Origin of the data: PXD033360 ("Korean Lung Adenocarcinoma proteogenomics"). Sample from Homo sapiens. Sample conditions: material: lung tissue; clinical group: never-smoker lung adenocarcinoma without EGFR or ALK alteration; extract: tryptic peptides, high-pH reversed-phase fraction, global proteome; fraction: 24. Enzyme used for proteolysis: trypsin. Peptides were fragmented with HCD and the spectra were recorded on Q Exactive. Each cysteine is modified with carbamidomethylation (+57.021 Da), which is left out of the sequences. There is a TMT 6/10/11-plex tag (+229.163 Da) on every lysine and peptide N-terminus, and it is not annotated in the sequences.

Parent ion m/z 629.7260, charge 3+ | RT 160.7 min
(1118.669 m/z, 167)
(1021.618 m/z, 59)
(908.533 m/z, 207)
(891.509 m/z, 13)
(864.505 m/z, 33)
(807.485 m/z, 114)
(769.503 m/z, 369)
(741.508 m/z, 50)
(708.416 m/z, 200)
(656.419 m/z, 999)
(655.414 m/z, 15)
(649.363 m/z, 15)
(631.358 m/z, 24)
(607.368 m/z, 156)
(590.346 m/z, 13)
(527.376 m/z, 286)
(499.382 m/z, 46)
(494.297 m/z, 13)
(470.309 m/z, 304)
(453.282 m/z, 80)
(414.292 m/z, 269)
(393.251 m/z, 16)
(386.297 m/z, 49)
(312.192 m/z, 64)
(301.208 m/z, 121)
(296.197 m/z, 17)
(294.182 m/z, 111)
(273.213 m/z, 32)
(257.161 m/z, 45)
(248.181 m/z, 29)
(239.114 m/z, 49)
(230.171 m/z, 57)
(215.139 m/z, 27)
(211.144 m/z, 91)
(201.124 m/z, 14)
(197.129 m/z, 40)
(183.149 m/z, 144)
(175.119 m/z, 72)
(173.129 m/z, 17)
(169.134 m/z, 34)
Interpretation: ALLEIPLTVTHPVVR
Est. probability: 99%
Other possibilities: none
Elemental formula: C85[13C]4H152N21[15N]O22
Calculated monoisotopic mass: 1886.1556 Da
Share of listed intensity explained: 97%
Protein: Alpha-2-macroglobulin (A2M, P01023)
Taxon: Homo sapiens
Precursor neutral mass: 1886.156 Da
Termini: one end was not made by the enzyme
Order not fixed by the main ion series: P12-V14
Annotated peaks: 175.119 [y1], 470.309 [y4], 607.368 [y5], 708.416 [y6], 807.485 [y7], 908.533 [y8], 1021.618 [y9], 1118.669 [y10], 301.208 [b1], 414.292 [b2], 527.376 [b3], 656.419 [b4], 769.503 [b5], 257.161 [y2-NH3], 453.282 [y4-NH3], 590.346 [y5-NH3], 891.509 [y8-NH3], 273.213 [a1], 386.297 [a2], 499.382 [a3], 741.508 [a5], 169.134 [int(PV-CO)], 173.129 [int(TV-CO)], 183.149 [int(IP-CO)], 197.129 [int(PV)], 201.124 [int(TV)], 211.144 [int(IP)], 215.139 [int(LT)], 239.114 [int(TH)], 294.182 [int(PLT-H2O)], 296.197 [int(PVV)], 312.192 [int(PLT)], 649.363 [int(PLTVTH)], 230.171 [intact tag]